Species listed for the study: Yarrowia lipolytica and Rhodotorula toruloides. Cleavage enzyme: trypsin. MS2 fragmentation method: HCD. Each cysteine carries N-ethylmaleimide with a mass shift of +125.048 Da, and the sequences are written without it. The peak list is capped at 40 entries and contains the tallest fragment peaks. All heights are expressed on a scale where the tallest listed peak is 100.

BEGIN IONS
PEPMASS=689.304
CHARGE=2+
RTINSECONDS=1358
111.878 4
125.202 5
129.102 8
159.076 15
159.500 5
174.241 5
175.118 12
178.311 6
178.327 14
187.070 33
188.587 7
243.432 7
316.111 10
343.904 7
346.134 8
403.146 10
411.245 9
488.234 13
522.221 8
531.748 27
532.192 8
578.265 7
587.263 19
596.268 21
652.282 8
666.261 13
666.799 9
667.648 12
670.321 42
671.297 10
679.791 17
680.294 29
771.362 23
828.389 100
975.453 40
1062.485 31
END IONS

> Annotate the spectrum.
y1 +R (175.118) | y3 +HV (411.245) | y6 +GSD (670.321) | y7 +T (771.362) | y8 +G (828.389) | y9 +F (975.453) | y9²⁺ (488.234) | y10 +S (1062.485) | y10²⁺ (531.748) | y11²⁺ +E (596.268) | b2 +GE (187.070) | b3 +E (316.111) | b4 +S (403.146) | y11-H2O²⁺ (587.263) | y12-NH3²⁺ (652.282) | b5-H2O (532.192) | a2 (159.076) | prec-H2O²⁺ (680.294)

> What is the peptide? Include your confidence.
GEESFGTGSDHVR (high, 99%)

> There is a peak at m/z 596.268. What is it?
What appears at m/z 596.268 is y11²⁺, namely the last 11 residues (ESFGTGSDHVR), charge 2+.

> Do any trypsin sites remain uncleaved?
No missed sites.

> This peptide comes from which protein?
phosphoglucomutase (alpha-D-glucose-1,6-bisphosphate-dependent) (FGENESH: predicted gene_11.240, A0A0K3CLR6, Rhodotorula toruloides), residues 1587 to 1599 (not unique: other genes encoding it, 3).

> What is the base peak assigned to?
m/z 828.389 represents y8, namely the last 8 residues (GTGSDHVR), charge 1+.